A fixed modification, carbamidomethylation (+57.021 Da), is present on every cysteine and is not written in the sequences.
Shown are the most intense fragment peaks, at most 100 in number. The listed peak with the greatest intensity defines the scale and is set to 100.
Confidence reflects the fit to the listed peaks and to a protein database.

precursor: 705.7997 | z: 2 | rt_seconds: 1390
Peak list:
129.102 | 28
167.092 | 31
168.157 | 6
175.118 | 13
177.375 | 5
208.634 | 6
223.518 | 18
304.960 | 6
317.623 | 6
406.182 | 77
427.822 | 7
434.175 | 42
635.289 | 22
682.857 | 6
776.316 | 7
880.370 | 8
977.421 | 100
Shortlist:
- [Gln->pyro-Glu]-QQGHPNMGGSMQR (90%)
Mods: cyclisation to pyroglutamate on the N-terminus
Molecular formula: C55H87N21O19S2
Precursor mass error: -5.7 ppm
Share of listed intensity explained: 69%
Bond coverage: 4 of 12
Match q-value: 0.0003
Species: Mus musculus
Order not fixed by the main ion series: Q1-H4, N6-M7, G8-Q12
Assignments:
| m/z | ion |
|---|---|
| 175.118 | y(1) |
| 635.289 | y(6) |
| 880.370 | y(8) |
| 977.421 | y(9) |
| 434.175 | b(4) |
| 776.316 | b(7) |
| 406.182 | a(4) |

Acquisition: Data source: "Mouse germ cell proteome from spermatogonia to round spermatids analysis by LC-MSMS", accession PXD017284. The sample comes from Mus musculus. Recorded for this sample: material: male germ cells; fraction: fraction 2. Proteolysis: trypsin. Precursors were fragmented using HCD; instrument: Q Exactive HF.